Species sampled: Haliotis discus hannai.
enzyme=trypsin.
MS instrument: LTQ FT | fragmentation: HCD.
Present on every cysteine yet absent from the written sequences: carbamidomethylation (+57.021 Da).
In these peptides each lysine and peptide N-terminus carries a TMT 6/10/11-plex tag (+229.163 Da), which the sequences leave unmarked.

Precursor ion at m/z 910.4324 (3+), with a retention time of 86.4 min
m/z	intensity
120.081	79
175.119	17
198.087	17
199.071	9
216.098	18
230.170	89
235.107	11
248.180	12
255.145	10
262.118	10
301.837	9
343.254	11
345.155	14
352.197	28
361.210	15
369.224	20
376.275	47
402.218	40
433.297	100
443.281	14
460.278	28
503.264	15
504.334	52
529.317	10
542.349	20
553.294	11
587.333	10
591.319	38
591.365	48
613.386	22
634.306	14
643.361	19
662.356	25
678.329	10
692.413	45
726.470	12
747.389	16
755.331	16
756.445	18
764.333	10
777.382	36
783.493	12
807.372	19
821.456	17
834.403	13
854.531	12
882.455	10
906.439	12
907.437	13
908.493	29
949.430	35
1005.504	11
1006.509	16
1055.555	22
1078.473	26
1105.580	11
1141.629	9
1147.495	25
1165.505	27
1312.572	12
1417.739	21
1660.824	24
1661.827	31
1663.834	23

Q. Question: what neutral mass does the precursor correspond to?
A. 2728.275 Da. Working: subtract the proton mass 1.00728 from the m/z, then multiply by 3.

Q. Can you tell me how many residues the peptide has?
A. Peptide length = 21 residues.

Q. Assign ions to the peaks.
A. {"y1": 376.275, "y2": 433.297, "y3": 504.334, "y4": 591.365, "y5": 692.413, "y6": 821.456, "y7": 908.493, "y8": 1055.555, "b1": 361.210, "b2": 460.278, "b3": 591.319, "b4": 662.356, "b5": 777.382, "b6": 834.403, "b7": 949.430, "b8": 1078.473, "b9": 1165.505, "b10": 1312.572, "b9-H2O": 1147.495, "internal NT-H2O": 198.087, "internal NT": 216.098, "internal SF": 235.107, "internal FN": 262.118, "F immonium": 120.081, "intact tag": 230.170}

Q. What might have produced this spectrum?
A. MVMAN(+0.98)GDESFNTFFSETSAGK
Probability correct: 99%
Other contenders: n/a

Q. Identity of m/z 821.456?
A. What appears at m/z 821.456 is y6, namely the last 6 residues (ETSAGK), charge 1+.

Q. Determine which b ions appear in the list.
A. b1, b2, b3, b4, b5, b6, b7, b8, b9 and b10.